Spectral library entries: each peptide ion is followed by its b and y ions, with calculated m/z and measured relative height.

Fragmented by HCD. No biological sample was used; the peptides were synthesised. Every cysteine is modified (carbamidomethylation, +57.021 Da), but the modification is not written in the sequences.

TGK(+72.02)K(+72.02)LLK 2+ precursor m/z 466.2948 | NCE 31
147.1128 100 y1
159.0764 38 b2
260.1969 47 y2
280.1579 5 b4^2+
359.1925 30 b3
373.2809 21 y3
415.7709 11 y6^2+
559.3086 21 b4
573.3970 43 y4
672.3926 13 b5
773.5131 32 y5
785.4767 2 b6
830.5346 64 y6

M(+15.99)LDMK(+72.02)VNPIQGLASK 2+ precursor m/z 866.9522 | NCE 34
147.1128 14 y1
234.1448 25 y2
261.1267 61 b2
305.1819 31 y3
376.1537 100 b3
418.2660 9 y4
475.2875 52 y5
507.1942 28 b4
603.3461 34 y6
658.3229 1 b11^2+
707.3102 17 b5
716.4301 6 y7
806.3787 8 b6
813.4828 94 y8
920.4216 7 b7
927.5258 89 y9
1026.5942 60 y10
1130.5585 3 b9
1226.7103 28 y11
1357.7509 16 y12
1472.7777 18 y13

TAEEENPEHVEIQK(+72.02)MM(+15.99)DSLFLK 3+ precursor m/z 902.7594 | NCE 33
147.1128 49 y1
173.0921 100 b2
260.1969 31 y2
302.1347 22 b3
407.2653 31 y3
431.1772 15 b4
520.3494 10 y4
607.3813 27 y5
722.4083 21 y6
869.4437 34 y7
1000.4842 34 y8
1017.0078 21 y16^2+
1200.6003 14 y9
1265.5281 20 b11
1328.6588 19 y10
1378.6121 18 b12

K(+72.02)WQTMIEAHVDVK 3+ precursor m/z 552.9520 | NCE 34
147.1128 96 y1
181.1077 3 y3^2+
246.1812 100 y2
299.1714 4 y5^2+
334.6899 5 y6^2+
361.2082 17 y3
387.2027 48 b2
455.7533 5 y8^2+
515.2612 21 b3
521.2735 6 y9^2+
571.7974 10 y10^2+
597.3355 26 y5
616.3090 25 b4
668.3726 37 y6
706.3373 4 b11^2+
747.3494 13 b5
755.8716 27 b12^2+
797.4152 50 y7
910.4993 30 y8
1041.5398 17 y9
1142.5874 20 y10

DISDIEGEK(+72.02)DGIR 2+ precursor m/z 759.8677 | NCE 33
175.1190 16 y1
229.1183 53 b2
288.2030 4 y2
316.1503 21 b3
345.2245 39 y3
431.1772 35 b4
460.2514 11 y4
544.2613 4 b5
660.3675 23 y5
789.4101 11 y6
846.4316 100 y7
975.4742 97 y8
1088.5582 30 y9
1203.5852 24 y10
1290.6172 49 y11

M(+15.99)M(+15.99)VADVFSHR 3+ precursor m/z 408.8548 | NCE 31
156.5926 5 y2^2+
175.1190 100 y1
200.1086 7 y3^2+
273.6428 16 y4^2+
295.0781 13 b2
312.1779 24 y2
323.1770 17 y5^2+
394.1465 9 b3
399.2099 61 y3
416.2090 23 y7^2+
465.1836 6 b4
465.7432 6 y8^2+
546.2783 38 y4
580.2106 14 b5
645.3467 5 y5
679.2789 6 b6
760.3737 10 y6
826.3474 1 b7
831.4108 5 y7